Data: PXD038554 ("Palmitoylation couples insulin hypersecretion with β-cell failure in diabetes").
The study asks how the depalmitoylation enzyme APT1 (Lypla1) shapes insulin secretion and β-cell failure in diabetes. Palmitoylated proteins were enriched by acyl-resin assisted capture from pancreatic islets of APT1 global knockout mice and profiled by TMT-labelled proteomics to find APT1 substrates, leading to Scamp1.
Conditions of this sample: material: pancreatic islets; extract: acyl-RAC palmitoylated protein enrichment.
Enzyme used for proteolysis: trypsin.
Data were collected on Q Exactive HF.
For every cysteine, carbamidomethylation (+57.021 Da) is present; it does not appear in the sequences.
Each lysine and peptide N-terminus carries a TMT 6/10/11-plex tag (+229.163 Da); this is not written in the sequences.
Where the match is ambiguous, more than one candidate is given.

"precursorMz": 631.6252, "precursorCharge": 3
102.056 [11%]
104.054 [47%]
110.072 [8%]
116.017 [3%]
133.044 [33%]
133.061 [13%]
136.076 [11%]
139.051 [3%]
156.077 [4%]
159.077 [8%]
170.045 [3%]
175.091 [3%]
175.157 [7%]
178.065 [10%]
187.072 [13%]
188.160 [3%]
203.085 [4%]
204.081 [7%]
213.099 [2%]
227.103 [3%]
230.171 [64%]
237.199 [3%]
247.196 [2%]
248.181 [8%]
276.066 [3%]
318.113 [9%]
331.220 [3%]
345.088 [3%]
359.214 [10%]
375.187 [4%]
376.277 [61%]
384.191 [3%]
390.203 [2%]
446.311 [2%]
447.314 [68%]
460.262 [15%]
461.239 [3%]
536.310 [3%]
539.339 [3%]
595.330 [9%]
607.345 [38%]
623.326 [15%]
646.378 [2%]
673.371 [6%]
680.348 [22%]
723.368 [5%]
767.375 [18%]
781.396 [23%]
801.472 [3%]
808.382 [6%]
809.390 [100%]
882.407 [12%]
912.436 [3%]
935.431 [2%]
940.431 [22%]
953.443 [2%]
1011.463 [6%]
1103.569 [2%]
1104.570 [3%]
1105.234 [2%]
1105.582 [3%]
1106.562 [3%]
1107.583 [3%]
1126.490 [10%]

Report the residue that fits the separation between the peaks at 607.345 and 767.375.
A difference of 160.030 is observed; it matches cysteine (C) with carbamidomethylation, residue mass 160.031.

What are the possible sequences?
{"ETYGEMADCCAK": "99%"}

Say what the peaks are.
376.28	y1+
447.31	y2+
607.35	y3+
767.38	y4+
384.19	y4++
882.41	y5+
953.44	y6+
359.21	b1+
460.26	b2+
623.33	b3+
680.35	b4+
809.39	b5+
940.43	b6+
1011.46	b7+
1126.49	b8+
935.43	y6-H2O+
331.22	a1+
595.33	a3+
781.40	a5+
912.44	a6+
159.08	internal GE-CO
175.09	internal MA-CO
187.07	internal GE
203.09	internal MA
276.07	internal DC
318.11	internal GEM
102.06	Imm-E
104.05	Imm-M
133.04	Imm-C(cam)
136.08	Imm-Y
230.17	tag ion

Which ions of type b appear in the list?
b1, b2, b3, b4, b5, b6, b7 and b8.

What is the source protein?
Albumin (ALB, P02768, Homo sapiens), residues 106 to 117.